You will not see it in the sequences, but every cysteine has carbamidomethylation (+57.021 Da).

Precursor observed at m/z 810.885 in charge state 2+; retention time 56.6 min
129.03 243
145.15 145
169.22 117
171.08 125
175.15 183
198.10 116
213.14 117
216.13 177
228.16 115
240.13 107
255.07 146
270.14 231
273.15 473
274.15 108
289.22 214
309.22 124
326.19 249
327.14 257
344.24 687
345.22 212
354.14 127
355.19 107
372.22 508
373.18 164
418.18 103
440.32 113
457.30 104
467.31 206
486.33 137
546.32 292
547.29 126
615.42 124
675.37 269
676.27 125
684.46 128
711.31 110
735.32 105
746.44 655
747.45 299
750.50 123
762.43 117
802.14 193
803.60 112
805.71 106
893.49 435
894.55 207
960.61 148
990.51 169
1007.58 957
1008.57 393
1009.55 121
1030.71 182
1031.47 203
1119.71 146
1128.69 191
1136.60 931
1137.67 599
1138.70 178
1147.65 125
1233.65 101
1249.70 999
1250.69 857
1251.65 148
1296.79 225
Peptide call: SGAGVLENFAEQENR, very high, 99%
Modified residues: none
Elemental formula: C67H105N21O26
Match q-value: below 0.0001
Protein: Uncharacterized protein (TGME49_278450, S8EWC4)
Location: 374-388
Taxon: Toxoplasma gondii
Peak assignments: 175.15 y1+ | 289.22 y2+ | 418.18 y3+ | 546.32 y4+ | 675.37 y5+ | 746.44 y6+ | 893.49 y7+ | 1007.58 y8+ | 1136.60 y9+ | 1249.70 y10+ | 145.15 b2+ | 216.13 b3+ | 273.15 b4+ | 372.22 b5+ | 990.51 y8-NH3+ | 198.10 b3-H2O+ | 467.31 b6-H2O+ | 711.31 b8-NH3+ | 344.24 a5+ | 457.30 a6+ | 802.14 precursor-H2O++ | 373.18 b5+ 13C | 547.29 y4+ 13C | 676.27 y5+ 13C | 747.45 y6+ 13C | 894.55 y7+ 13C | 1008.57 y8+ 13C | 1137.67 y9+ 13C | 1250.69 y10+ 13C

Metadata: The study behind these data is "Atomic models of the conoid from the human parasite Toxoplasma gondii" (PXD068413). The sample was obtained from Toxoplasma gondii. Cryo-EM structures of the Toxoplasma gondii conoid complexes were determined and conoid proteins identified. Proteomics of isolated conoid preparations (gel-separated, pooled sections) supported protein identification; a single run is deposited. Proteins were subjected to digestion with trypsin. Acquisition was done on Orbitrap Eclipse. Fragment masses are of low resolution, good to about 0.5 m/z.